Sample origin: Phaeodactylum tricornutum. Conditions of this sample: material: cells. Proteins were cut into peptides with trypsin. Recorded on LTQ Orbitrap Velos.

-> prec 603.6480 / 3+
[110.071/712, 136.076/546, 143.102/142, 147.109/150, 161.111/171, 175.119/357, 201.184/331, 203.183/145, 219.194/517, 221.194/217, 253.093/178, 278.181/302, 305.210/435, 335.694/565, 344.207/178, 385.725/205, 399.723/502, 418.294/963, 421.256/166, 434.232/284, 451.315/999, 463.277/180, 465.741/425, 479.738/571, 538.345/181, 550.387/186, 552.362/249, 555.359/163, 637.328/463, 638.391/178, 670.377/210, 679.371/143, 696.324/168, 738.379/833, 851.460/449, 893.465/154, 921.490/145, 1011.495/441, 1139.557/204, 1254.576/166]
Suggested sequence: (+304.21)-IHDQC(+57.02)LTSEVFR
Estimated probability: 99%
Formula: C71[13C]7H125N22[15N]O24S; Calculated mass: 1807.9194 Da; Intensity explained: 58%; Backbone bonds with an ion: 9 of 11; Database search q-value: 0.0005; Organism: Phaeodactylum tricornutum; Observed mass: 1807.922 Da
Fragment ions:
110.07,imm H
175.12,y1
253.09,internal HD
278.18,b2^2
305.21,whole tag
335.69,b3^2
399.72,b4^2
418.29,b1
421.26,y3
479.74,b5^2
555.36,b2
637.33,y5
670.38,b3
696.32,y11^2
738.38,y6
851.46,y7
1011.50,y8
1139.56,y9
1254.58,y10